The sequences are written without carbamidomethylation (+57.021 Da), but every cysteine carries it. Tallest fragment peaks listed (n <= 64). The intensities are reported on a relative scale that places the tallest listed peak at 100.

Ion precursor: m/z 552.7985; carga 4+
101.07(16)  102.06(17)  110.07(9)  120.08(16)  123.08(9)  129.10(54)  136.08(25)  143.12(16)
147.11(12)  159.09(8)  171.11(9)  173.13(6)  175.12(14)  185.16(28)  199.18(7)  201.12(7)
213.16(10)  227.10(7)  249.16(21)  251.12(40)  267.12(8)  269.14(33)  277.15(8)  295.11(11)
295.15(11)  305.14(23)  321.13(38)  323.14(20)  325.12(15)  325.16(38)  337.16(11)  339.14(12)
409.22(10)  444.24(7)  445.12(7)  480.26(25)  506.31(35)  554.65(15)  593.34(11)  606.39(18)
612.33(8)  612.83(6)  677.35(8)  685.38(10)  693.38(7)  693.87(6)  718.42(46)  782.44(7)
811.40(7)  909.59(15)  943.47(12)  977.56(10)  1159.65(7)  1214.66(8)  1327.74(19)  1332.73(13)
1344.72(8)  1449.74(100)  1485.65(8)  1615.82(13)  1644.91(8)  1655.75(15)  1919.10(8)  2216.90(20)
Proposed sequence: M[Oxidation]IVRVTNRDIICQIAYAR 90%
Modifications: oxidation on M1 | Error: -0.8 ppm | Matched intensity: 13% | Bond coverage: 6 of 17 | Order taken from the database: M1-I10, C12-Q13, Y16-A17
Peak assignments:
ion	m/z
imm. Q	101.07
imm. Y	136.08
y_1	175.12
y_3	409.22
y_4	480.26
y_5	593.34
b_10	1214.66
b_11	1327.74
b_13	1615.82

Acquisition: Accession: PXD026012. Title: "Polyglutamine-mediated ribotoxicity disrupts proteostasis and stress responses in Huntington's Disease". Species in the dataset: Homo sapiens and Mus musculus. Sample details: method: HCD, Orbitrap MS/MS peak list (MaxQuant). enzyme=trypsin. Multiply charged fragments may be listed at their singly charged m/z, since the data were charge-deconvoluted.